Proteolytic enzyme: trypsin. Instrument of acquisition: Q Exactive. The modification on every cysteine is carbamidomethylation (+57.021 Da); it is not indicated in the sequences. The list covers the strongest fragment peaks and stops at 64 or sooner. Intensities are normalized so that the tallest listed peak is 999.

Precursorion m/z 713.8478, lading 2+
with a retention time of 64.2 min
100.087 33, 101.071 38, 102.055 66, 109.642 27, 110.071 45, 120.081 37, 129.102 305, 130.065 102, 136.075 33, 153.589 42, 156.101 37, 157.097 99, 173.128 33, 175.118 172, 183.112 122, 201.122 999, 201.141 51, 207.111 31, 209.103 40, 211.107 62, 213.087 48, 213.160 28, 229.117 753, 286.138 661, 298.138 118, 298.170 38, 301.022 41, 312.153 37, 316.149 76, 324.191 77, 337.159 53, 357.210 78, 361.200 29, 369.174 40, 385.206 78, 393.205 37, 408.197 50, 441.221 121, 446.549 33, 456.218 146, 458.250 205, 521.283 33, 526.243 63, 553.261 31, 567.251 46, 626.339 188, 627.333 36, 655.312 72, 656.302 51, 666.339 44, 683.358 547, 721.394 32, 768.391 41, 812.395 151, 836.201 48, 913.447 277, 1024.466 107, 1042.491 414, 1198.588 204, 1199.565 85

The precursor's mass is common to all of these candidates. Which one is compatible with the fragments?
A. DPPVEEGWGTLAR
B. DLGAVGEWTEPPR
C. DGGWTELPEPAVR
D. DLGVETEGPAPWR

Answer D: DLGVETEGPAPWR. Matching the b and y ions to the spectrum gives 2 for A, 5 for B, 1 for C and 12 for D.

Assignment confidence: very high
Identified fragments:
- a2+, 201.122
- b2+, 229.117
- b3+, 286.138
- y6+, 683.358
- y9+, 1042.491
- int GV-CO, 129.102
- y8+, 913.447
- y3+, 458.250
- y11+, 1198.588
- y5+, 626.339
- y1+, 175.118
- y7+, 812.395
- y3-NH3+, 441.221
- int GV, 157.097
- b4+, 385.206
- a4+, 357.210
- immonium E, 102.055
- b2-H2O+, 211.107
- y6-NH3+, 666.339
- y2+, 361.200